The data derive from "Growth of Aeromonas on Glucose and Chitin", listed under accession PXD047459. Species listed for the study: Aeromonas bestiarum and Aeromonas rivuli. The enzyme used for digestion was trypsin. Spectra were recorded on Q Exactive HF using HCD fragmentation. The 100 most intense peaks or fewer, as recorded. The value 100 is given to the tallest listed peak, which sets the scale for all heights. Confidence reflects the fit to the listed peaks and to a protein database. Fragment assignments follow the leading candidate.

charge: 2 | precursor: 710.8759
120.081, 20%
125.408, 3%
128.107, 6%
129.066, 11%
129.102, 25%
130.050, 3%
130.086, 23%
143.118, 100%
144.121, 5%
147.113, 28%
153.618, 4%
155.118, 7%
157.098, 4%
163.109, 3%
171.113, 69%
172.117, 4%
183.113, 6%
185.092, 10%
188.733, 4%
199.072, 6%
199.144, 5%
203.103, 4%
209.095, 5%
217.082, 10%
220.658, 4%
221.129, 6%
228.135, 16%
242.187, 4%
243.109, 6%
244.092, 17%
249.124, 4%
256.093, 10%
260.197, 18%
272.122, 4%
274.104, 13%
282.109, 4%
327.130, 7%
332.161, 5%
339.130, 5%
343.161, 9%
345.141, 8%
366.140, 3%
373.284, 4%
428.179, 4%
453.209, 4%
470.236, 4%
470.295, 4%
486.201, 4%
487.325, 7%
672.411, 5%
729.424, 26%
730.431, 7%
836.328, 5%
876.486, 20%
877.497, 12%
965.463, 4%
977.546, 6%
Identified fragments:
147.113  y1+
260.197  y2+
373.284  y3+
487.325  y4+
672.411  y6+
729.424  y7+
876.486  y8+
977.546  y9+
171.113  b2+
228.135  b3+
343.161  b4+
129.102  y1-H2O+
130.086  y1-NH3+
242.187  y2-H2O+
470.295  y4-NH3+
143.118  a2+
129.066  internal AG
185.092  internal TT-H2O
199.072  internal DT-H2O
203.103  internal TT
217.082  internal DT
221.129  internal TF-CO
243.109  internal QN
244.092  internal AGD
249.124  internal TF
256.093  internal GDT-H2O
274.104  internal GDT
345.141  internal AGDT
120.081  Imm-F
144.121  a2+ iso1
172.117  b2+ iso1
730.431  y7+ iso1
877.497  y8+ iso1
Sequence: VAGDTTFGGQNLLK, probability 0.99
Molecular formula: C62H101N17O21 | Theoretical neutral mass: 1419.7358 Da | Share of listed intensity explained: 83% | Bonds covered: 11 of 13 | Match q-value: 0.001 | Precursor neutral mass: 1419.737 Da | Residues whose order the peaks leave open: V1-A2, G9-Q10